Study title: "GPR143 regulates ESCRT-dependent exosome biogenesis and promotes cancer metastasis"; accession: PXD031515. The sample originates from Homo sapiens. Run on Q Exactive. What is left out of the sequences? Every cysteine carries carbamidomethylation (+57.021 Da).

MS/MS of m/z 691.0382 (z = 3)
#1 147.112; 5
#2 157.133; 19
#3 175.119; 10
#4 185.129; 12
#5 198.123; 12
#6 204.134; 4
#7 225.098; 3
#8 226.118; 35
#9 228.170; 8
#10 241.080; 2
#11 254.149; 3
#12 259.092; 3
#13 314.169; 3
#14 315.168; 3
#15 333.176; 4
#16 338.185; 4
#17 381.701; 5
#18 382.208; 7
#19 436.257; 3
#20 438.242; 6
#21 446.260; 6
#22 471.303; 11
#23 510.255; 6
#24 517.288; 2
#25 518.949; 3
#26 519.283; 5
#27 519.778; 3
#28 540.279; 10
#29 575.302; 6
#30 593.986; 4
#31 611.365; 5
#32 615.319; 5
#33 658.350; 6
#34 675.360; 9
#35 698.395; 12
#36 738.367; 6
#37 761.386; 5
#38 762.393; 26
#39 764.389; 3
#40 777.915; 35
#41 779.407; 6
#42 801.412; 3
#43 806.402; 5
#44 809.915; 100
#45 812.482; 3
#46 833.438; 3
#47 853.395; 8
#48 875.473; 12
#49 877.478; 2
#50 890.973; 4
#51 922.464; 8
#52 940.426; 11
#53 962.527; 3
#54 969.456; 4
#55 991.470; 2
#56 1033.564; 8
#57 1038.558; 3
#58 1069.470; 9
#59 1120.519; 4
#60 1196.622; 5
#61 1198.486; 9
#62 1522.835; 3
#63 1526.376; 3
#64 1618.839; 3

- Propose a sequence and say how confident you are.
    VKPQPPLSDAYLSGM(+15.99)PAKR, probability 99%

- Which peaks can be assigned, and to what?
  y1	175.119
internal PQ-CO	198.123
internal PQ	226.118
b2	228.170
y6++	338.185
y7++	381.701
b4-NH3	436.257
y8++	438.242
y4	471.303
internal PPLSD	510.255
b10++	517.288
y9++	519.778
y6-CH4SO	611.365
y17+++	615.319
y6	675.360
y7-CH4SO	698.395
y14++	761.386
y7	762.393
y15-CH4SO++	777.915
y15-NH3++	801.412
y15++	809.915
y8	875.473
y17++	922.464
b9	962.527
b10	1033.564
y9	1038.558
b11	1196.622
y15	1618.839